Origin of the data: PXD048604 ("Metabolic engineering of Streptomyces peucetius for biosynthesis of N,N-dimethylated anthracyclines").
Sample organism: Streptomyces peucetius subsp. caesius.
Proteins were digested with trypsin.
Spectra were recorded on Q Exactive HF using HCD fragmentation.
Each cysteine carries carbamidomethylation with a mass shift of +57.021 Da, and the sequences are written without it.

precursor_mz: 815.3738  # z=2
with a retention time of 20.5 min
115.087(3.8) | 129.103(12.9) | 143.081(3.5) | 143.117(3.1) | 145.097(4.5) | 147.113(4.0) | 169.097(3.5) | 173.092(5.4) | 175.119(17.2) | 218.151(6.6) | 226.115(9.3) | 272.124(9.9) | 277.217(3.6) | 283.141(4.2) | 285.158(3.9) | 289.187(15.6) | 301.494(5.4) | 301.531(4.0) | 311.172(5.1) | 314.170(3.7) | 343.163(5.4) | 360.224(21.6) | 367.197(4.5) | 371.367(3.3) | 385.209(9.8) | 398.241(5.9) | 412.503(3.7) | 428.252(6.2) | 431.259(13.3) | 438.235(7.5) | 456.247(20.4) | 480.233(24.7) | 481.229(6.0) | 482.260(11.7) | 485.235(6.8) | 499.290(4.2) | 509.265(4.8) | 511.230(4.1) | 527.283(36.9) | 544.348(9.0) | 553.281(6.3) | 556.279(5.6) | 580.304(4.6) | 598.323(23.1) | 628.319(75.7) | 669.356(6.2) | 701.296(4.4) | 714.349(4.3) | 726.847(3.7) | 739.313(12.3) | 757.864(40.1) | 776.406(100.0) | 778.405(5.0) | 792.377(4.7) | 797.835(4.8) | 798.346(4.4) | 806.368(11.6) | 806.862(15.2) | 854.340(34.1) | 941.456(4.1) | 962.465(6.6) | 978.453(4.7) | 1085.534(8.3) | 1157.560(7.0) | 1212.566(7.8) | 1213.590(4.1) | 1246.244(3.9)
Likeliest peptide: DSGDHRADPAQYAAR
Certainty: 99%
Lower-ranked matches: n/a
Modified residues: none
Chemical formula: C66H100N24O25
Error: +2.4 ppm
Measured neutral mass: 1628.733 Da
Residues whose order the peaks leave open: G3-D4, H5-R6, P9-A14
Matched peaks: internal-AA-CO = 115.087 | internal-AA = 143.081 | internal-PA = 169.097 | y1 = 175.119 | internal-DHRA = 480.233 | y11²⁺ = 628.319 | y13²⁺ = 714.349 | b7 = 739.313 | y14²⁺ = 757.864 | y7 = 776.406 | precursor-H2O²⁺ = 806.368 | precursor-NH3²⁺ = 806.862 | b8 = 854.340 | y9 = 962.465